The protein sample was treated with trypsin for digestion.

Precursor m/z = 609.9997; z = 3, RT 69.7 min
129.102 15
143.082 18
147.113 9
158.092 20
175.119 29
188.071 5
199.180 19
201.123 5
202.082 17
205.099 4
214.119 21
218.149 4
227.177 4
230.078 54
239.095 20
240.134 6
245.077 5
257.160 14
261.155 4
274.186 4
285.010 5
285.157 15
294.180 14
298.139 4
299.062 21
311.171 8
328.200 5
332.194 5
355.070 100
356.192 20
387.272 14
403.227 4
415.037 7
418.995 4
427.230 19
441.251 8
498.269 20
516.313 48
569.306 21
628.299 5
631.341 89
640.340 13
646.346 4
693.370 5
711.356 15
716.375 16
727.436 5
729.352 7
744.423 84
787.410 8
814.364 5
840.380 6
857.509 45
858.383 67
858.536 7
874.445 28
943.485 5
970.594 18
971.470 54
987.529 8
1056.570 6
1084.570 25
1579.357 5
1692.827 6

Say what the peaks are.
- y5+, 631.34
- y6+, 744.42
- b8+, 971.47
- y4+, 516.31
- y7+, 857.51
- y1+, 175.12
- b9+, 1084.57
- y1-NH3+, 158.09
- int(LL-CO), 199.18
- y8+, 970.59
- y3+, 387.27
- y2-NH3+, 257.16
- b6+, 729.35
- a9+, 1056.57
- b7-H2O+, 840.38
- a8+, 943.49
- b5+, 628.30
- b2+, 245.08
- y2+, 274.19
- int(LL), 227.18

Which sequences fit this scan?
EDRLNTELLLDEIVR (confidence 0.99)